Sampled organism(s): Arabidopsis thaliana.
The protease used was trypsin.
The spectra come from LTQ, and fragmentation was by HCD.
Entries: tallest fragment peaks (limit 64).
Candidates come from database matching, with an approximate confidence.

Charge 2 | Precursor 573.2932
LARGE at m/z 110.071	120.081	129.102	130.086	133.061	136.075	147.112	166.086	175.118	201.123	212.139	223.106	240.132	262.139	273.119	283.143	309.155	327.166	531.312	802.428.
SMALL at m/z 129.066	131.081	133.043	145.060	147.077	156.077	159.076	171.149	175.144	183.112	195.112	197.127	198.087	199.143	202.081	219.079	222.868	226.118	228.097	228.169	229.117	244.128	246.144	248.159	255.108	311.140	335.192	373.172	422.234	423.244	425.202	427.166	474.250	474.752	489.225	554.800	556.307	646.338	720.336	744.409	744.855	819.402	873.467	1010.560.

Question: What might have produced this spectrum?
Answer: ASGGAGVDPVTSK (prob. 0.99)

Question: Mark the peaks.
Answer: 129.102 = y1-H2O | 130.086 = y1-NH3 | 131.081 = a2 | 147.112 = y1 | 159.076 = b2 | 198.087 = b3-H2O | 202.081 = int. SGG | 255.108 = b4-H2O | 273.119 = b4 | 335.192 = y3 | 531.312 = y5 | 646.338 = y6 | 802.428 = y8 | 873.467 = y9

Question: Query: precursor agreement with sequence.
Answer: From the calculated m/z, 573.2935, an error of -0.5 ppm follows.